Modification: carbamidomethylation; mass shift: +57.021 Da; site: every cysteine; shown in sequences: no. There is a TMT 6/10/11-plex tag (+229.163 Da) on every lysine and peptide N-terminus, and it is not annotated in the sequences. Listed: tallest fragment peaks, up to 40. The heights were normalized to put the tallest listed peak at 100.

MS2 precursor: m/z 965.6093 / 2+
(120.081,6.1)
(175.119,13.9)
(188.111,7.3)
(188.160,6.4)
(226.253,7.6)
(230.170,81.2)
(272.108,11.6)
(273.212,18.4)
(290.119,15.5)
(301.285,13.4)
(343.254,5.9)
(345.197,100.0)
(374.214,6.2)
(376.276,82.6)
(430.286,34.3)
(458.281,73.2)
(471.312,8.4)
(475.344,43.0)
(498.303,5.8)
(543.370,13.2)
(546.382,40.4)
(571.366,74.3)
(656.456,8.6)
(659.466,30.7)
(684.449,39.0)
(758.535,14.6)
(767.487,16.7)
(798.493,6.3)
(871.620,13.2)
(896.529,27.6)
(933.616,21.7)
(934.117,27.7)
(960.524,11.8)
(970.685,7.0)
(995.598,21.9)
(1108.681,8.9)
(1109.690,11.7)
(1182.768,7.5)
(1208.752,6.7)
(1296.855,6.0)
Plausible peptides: {"DILLM[Oxidation]EVLVLAVK": "confident"}
Modified residues: oxidation on M5
Chemical formula: C84[13C]8H162N16[15N]2O23S
Monoisotopic mass: 1929.1990 Da
Error: +2.6 ppm
Bonds covered: 11 of 12
From protein: AarF domain-containing protein kinase 1 (Adck1, Q9D0L4)
Protein positions: 189-201
Taxon: Mus musculus
Interpreted peaks: tag ion at 230.170; b(1) at 345.197; int. LLM[Oxidation] at 374.214; y(1) at 376.276; a(2) at 430.286; b(2) at 458.281; y(2) at 475.344; a(3) at 543.370; y(3) at 546.382; b(3) at 571.366; a(4) at 656.456; y(4) at 659.466; b(4) at 684.449; y(5) at 758.535; b(5)-CH4SO at 767.487; y(6) at 871.620; b(6)-CH4SO at 896.529; b(6) at 960.524; y(7) at 970.685; b(7)-CH4SO at 995.598; b(8)-CH4SO at 1108.681; b(8)-CH4SO isotope at 1109.690; y(9)-CH4SO at 1182.768

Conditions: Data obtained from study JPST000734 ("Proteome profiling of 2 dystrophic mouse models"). Taxon: Mus musculus. Recorded for this sample: strain: C57BL/6 background; material: tibialis anterior muscle; health: mixed: healthy and Duchenne muscular dystrophy models; time: 16 weeks of age; multiplexed genotypes: wild type, mdx, mdx52 (3 mice each); fraction: IEF fraction 35. Protease for the digest: trypsin. Instrument: Q Exactive; fragmentation: HCD.